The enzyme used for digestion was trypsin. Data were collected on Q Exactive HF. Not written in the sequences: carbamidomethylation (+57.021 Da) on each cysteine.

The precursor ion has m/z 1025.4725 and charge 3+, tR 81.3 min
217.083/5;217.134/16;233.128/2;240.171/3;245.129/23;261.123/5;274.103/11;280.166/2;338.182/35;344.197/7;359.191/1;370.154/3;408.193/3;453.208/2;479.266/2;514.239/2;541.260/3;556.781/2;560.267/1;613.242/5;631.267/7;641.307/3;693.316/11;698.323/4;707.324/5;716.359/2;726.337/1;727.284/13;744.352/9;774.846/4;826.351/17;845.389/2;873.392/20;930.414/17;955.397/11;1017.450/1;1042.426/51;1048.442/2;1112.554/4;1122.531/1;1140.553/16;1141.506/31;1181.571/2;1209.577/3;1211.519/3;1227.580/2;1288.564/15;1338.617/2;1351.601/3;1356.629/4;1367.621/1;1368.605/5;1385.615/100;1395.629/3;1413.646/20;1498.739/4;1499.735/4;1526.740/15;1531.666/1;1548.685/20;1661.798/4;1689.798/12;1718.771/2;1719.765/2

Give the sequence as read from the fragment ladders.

The precursor ion (m/z 1025.4725, charge 3+) has a neutral mass of 3073.396 Da.

From the C-terminus, the y series, with water plus one proton (19.018) as its origin:
y2 338.182: +319.164 = a gap (could be R + Y, in either order)
y3 453.208: +115.026 = D
y4 613.242: +160.034 = C(+57.02)
y5 727.284: +114.042 = N
y6 826.351: +99.067 = V
y7 955.397: +129.046 = E
y8 1042.426: +87.029 = S
y9 1141.506: +99.080 = V
y10 1288.564: +147.058 = F
y11 1385.615: +97.051 = P
y12 1548.685: +163.070 = Y
y14 1718.771: +170.086 = a gap (could be A + V, or G + L/I, in either order)
Taking the last y ion from MH+ leaves 1355.63 = residues left unassigned

With a proton (1.007) as the starting point, the b ladder from the N-terminus reads:
b? 370.154: +369.147 = residues left unassigned
b? 631.267: +261.113 = a gap (could be F + N, in either order)
b? 744.352: +113.085 = L/I
b? 873.392: +129.040 = E
b? 930.414: +57.022 = G
b? 1140.553: +210.139 = a gap (could be L/I + P, in either order)
b? 1227.580: +87.027 = S
b? 1356.629: +129.049 = E
b? 1413.646: +57.017 = G
b? 1526.740: +113.094 = L/I
b? 1689.798: +163.058 = Y

The steps fix <gap 369.147><gap 261.113>LEG<gap 210.139>SEGLYPFVSEVNCD<gap 319.164>, where a mass stands for residues that they leave open. I and L are not distinguished.

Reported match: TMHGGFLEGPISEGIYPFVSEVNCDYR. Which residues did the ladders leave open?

TMH accounts for the 369.147 gap (calc. 369.147).
GGF accounts for the 261.113 gap (calc. 261.111).
PI accounts for the 210.139 gap (calc. 210.137).
YR accounts for the 319.164 gap (calc. 319.164).
Its calculated mass is 3073.395 Da, and the precursor gives 3073.396.

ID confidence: 99%
Identified fragments: {"int. SE": 217.083, "int. PF-CO": 217.134, "int. YP-CO": 233.128, "int. PF": 245.129, "int. YP": 261.123, "int. SEG": 274.103, "y2": 338.182, "int. PFV": 344.197, "b3": 370.154, "int. YPF": 408.193, "y3": 453.208, "b10++": 514.239, "y4": 613.242, "b6": 631.267, "y11++": 693.316, "b14-H2O++": 698.323, "b14++": 707.324, "a7": 716.359, "b7-H2O": 726.337, "y5": 727.284, "b7": 744.352, "y12++": 774.846, "y6": 826.351, "b8": 873.392, "b9": 930.414, "y7": 955.397, "y8": 1042.426, "a11": 1112.554, "b11-H2O": 1122.531, "b11": 1140.553, "y9": 1141.506, "b12-H2O": 1209.577, "b12": 1227.580, "y10": 1288.564, "b13-H2O": 1338.617, "b13": 1356.629, "y11-H2O": 1367.621, "y11-NH3": 1368.605, "y11": 1385.615, "b14-H2O": 1395.629, "b14": 1413.646, "a15": 1498.739, "a15 isotope": 1499.735, "b15": 1526.740, "y12-NH3": 1531.666, "y12": 1548.685, "a16": 1661.798, "b16": 1689.798, "y14": 1718.771, "y14 isotope": 1719.765}